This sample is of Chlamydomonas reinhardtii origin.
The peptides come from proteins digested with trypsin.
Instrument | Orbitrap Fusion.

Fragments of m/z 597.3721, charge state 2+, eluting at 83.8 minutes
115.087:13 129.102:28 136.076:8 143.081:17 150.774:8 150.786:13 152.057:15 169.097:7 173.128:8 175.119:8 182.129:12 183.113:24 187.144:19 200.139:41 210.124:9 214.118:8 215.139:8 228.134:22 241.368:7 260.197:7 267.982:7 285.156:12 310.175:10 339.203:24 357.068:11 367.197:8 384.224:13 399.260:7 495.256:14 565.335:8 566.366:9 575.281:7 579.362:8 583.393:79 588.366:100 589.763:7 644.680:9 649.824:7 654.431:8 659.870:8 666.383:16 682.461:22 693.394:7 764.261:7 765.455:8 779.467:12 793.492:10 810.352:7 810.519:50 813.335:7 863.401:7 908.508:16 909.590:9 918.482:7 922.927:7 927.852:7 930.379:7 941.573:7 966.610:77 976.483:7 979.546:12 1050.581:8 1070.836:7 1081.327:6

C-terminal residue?
Arginine, symbol R.

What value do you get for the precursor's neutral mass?
1192.730 Da, calculated as (m/z − 1.00728) × 2.

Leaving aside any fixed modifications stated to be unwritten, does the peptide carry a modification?
None.

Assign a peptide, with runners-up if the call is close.
* QVGVQVPLVVR - 99%

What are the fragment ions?
175.119 -> y1; 200.139 -> a2; 210.124 -> b2-H2O; 228.134 -> b2; 285.156 -> b3; 367.197 -> b4-NH3; 384.224 -> b4; 495.256 -> b5-NH3; 566.366 -> y5-NH3; 583.393 -> y5; 588.366 -> precursor-H2O²⁺; 682.461 -> y6; 793.492 -> y7-NH3; 810.519 -> y7; 909.590 -> y8; 966.610 -> y9

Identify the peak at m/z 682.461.
The m/z 682.461 peak is y6, meaning the last 6 residues (VPLVVR), charge 1+.

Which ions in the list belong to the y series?
y1, y5, y6, y7, y8 and y9.